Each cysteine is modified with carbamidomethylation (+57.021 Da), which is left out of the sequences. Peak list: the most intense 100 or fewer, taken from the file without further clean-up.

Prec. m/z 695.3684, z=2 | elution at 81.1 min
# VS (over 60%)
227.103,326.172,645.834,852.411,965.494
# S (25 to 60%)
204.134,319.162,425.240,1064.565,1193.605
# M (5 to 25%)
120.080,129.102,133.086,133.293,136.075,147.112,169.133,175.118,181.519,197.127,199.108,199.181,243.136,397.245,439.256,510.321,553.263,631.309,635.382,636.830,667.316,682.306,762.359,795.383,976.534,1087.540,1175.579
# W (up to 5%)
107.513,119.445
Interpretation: VPEVLGLESFN[+0.9840]GK
Assignment confidence: 99%
Modified residues: deamidation on N11
Chemical formula: C63H100N14O21
Bonds covered: 11 of 12
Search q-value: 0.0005
From protein: indole-3-pyruvate monooxygenase (KIW84_031067, A0A9D5AZU3)
Observed mass: 1388.722 Da
What each peak is:
mz,ion
120.080,imm(F)
129.102,y1-H2O
147.112,y1
169.133,a2
197.127,b2
199.108,int. PE-CO
204.134,y2
227.103,int. PE
243.136,int. LE
319.162,y3
326.172,b3
397.245,a4
425.240,b4
439.256,int. PEVL
553.263,y5
636.830,y12-H2O^2
645.834,y12^2
682.306,y6
795.383,y7
852.411,y8
965.494,y9
1064.565,y10
1193.605,y11

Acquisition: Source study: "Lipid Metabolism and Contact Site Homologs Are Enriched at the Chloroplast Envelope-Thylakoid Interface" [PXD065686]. Source organism: Lathyrus oleraceus. Experimental condition: material: chloroplast membrane fraction; extract: sucrose gradient membrane fraction, in-gel tryptic digest. The protein sample was treated with trypsin for digestion. Note that the instrument was Orbitrap Eclipse.